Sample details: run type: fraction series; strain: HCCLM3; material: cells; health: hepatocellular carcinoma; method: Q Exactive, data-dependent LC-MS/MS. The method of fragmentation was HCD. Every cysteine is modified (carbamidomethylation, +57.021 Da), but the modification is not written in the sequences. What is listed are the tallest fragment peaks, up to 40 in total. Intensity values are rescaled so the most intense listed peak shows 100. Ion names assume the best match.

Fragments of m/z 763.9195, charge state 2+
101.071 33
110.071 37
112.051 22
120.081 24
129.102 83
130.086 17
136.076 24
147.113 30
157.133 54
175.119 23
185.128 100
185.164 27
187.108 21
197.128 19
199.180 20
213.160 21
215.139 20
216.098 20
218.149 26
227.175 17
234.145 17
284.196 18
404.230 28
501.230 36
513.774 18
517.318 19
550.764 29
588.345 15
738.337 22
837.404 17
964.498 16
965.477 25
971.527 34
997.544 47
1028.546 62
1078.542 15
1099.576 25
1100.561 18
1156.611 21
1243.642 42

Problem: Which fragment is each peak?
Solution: 185.128 b2+, 129.102 y1-H2O+, 1028.546 y10+, 157.133 a2+, 1243.642 y13+, 971.527 y9+, 101.071 imm. Q, 147.113 y1+, 404.230 y3+, 185.164 int(LV-CO), 218.149 y2+, 1099.576 y11+, 213.160 int(LV), 1156.611 y12+, 187.108 int(VS), 216.098 int(SQ), 517.318 y4+, 284.196 b3+, 130.086 y1-NH3+, 588.345 y5+

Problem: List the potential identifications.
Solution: ALVSGAGPSQAALWAK (confidence 99%)

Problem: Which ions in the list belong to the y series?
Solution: y1, y2, y3, y4, y5, y9, y10, y11, y12 and y13.

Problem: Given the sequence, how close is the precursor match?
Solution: Calc. m/z 763.9199, error -0.5 ppm.